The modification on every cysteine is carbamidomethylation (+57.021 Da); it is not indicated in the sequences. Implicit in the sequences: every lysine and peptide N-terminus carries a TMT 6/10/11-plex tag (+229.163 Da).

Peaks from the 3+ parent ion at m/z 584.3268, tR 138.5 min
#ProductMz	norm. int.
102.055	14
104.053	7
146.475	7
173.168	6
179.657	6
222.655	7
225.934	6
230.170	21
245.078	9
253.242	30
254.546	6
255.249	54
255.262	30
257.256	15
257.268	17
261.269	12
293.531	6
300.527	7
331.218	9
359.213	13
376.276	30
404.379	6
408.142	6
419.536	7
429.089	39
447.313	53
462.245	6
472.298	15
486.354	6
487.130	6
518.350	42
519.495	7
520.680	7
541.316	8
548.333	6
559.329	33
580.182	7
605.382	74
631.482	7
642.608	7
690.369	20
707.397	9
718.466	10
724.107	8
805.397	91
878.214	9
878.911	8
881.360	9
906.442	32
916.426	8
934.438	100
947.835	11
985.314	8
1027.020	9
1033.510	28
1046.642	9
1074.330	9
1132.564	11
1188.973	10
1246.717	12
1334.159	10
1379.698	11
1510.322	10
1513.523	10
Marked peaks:
376.276 → y1
447.313 → y2
518.350 → y3
605.382 → y4
718.466 → y5
359.213 → b1
472.298 → b2
559.329 → b3
690.369 → b4
805.397 → b5
934.438 → b6
1033.510 → b7
541.316 → b3-H2O
916.426 → b6-H2O
331.218 → a1
906.442 → a6
245.078 → internal-DE
102.055 → imm. E
104.053 → imm. M
230.170 → whole tag
Suggested sequence: EISMDEVISAAK 99%
Modified residues: only the fixed ones
Chemical formula: C70[13C]8H133N15[15N]2O25S
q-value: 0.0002
Neutral mass: 1749.959 Da
Order taken from the database: none

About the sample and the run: Sample from Cyprinodon variegatus. Sample conditions: run type: fraction series; material: liver; sex: male; TMT mix: 5 ethinyl estradiol 100 ng/L pools and 5 solvent control (DMSO) pools; time: 7 days exposure. The enzyme used for digestion was trypsin. Recorded on LTQ Orbitrap Elite.